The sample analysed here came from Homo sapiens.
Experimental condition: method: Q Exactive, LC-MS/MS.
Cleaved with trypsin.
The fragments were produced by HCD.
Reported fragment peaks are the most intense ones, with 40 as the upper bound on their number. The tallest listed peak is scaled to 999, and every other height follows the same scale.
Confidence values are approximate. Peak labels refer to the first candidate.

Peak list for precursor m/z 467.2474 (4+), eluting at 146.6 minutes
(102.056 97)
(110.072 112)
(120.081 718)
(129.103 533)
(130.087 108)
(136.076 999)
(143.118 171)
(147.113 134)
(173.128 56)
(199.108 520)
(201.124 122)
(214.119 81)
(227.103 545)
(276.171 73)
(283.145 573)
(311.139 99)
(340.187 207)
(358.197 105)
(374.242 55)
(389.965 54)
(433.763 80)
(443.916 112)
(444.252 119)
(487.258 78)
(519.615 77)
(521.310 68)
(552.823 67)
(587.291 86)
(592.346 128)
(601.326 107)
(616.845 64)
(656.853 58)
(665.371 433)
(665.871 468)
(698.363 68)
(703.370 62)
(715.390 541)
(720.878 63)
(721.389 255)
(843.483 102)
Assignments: 147.113: y1 +K, 715.390: y5, 358.197: y5 2+, 843.483: y6 +K, 616.845: y9 2+ +ELF, 665.371: y10 2+ +P, 443.916: y10 3+, 311.139: b2 +YF, 129.103: y1-H2O, 130.087: y1-NH3, 698.363: y5-NH3, 656.853: y10-NH3 2+, 720.878: y11-H2O 2+, 283.145: a2, 199.108: int PE-CO, 227.103: int PE, 276.171: int FK, 340.187: int PEL, 487.258: int PELF, 102.056: E immonium, 120.081: F immonium, 136.076: Y immonium, 444.252: y10 3+ iso1, 665.871: y10 2+ iso1
Call: YFPEPELFKPERWK
Est. probability: 0.90
Calculated monoisotopic mass: 1864.9512 Da | Precursor mass error: +5.0 ppm | Precursor neutral mass: 1864.960 Da